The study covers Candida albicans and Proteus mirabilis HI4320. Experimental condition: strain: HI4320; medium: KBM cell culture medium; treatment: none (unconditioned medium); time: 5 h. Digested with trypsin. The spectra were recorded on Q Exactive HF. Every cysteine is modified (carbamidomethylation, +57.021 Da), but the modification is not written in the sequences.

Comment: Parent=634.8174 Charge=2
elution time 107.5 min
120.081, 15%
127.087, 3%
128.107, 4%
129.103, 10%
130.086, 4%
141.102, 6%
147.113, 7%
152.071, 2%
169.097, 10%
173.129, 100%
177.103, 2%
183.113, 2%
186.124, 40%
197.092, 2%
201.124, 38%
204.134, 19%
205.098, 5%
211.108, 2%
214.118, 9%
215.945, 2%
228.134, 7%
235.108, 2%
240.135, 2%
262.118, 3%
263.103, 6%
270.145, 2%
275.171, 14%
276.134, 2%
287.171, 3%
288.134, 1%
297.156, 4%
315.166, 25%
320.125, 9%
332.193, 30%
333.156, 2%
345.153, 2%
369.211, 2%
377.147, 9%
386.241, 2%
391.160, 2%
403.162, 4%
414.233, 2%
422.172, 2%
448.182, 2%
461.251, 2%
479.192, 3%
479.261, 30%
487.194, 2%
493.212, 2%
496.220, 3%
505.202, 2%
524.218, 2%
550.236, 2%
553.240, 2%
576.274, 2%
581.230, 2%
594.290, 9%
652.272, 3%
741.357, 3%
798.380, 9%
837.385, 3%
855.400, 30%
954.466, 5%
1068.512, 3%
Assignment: SLNVGGFDFGAGK, confident, 99%
Modifications: none | Formula: C57H85N15O18 | Precursor mass error: +0.4 ppm | Explained intensity: 87% | Bond coverage: 11 of 12 | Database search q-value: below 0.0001 | Protein match: Exported protein (PMI1297, B4EVY8) | Protein positions: 282-294 | Organism: Proteus mirabilis | Measured neutral mass: 1267.620 Da | Order taken from the database: S1-L2
Fragment assignments:
173.129 → a2
186.124 → y2-18
201.124 → b2
332.193 → y4
479.261 → y5
855.400 → y9
315.166 → b3
204.134 → y2
120.081 → imm(F)
275.171 → y3
129.103 → y1-18
214.118 → int(NV)
594.290 → y6
798.380 → y8
320.125 → int(GFD)
377.147 → int(GGFD)
228.134 → int(LN)
147.113 → y1
263.103 → int(FD)
954.466 → y10
205.098 → int(GF)
297.156 → b3-18
130.086 → y1-17
741.357 → y7
262.118 → int(GGF)
837.385 → y9-18
287.171 → a3
1068.512 → y11
386.241 → a4
276.134 → int(FGA)
183.113 → b2-18
235.108 → int(FD-28)
177.103 → int(GF-28)
391.160 → int(DFGA)
576.274 → y6-18
414.233 → b4
333.156 → int(FGAG)